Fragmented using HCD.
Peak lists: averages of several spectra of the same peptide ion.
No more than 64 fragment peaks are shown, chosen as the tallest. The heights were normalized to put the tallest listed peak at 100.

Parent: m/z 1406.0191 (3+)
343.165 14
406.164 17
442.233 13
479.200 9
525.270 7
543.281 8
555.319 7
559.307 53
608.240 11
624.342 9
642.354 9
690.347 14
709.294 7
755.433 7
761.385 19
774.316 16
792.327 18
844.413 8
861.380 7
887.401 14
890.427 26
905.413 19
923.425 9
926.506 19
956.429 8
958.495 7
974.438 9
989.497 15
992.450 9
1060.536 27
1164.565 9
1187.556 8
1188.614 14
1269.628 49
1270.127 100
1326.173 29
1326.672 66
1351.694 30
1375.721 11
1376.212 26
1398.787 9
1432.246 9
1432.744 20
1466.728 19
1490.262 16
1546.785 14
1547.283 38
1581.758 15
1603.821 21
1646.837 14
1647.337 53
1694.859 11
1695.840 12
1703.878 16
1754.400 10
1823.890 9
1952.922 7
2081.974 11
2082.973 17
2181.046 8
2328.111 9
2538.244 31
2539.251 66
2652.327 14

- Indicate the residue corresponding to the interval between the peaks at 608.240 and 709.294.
  The step is 101.054; threonine (T) has residue mass 101.048 and matches it.

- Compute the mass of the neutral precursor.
  4215.035 Da, found by subtracting 1.00728 from the m/z and multiplying the difference by 3.

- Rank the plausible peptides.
  AMFEETTLSLN[Deamidated]DLVLPIFVEEEIDDYKAVEAMPGVMR (confidence 99%)

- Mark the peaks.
  559.307 y5
690.347 y6
761.385 y7
890.427 y8
989.497 y9
1060.536 y10
1351.694 y12
1581.758 y14
1694.859 y15
1823.890 y16
1952.922 y17
2081.974 y18
2181.046 y19
2328.111 y20
1164.565 y20++
2538.244 y22
1269.628 y22++
1326.173 y23++
1375.721 y24++
1432.246 y25++
1547.283 y27++
1603.821 y28++
1647.337 y29++
1703.878 y30++
1754.400 y31++
479.200 b4
608.240 b5
709.294 b6
923.425 b8
792.327 b7-H2O
905.413 b8-H2O
992.450 b9-H2O
406.164 internal-FEE
1270.127 y22++ M+1
1326.672 y23++ M+1
1376.212 y24++ M+1
1432.744 y25++ M+1
1695.840 y15 M+1
2082.973 y18 M+1
2539.251 y22 M+1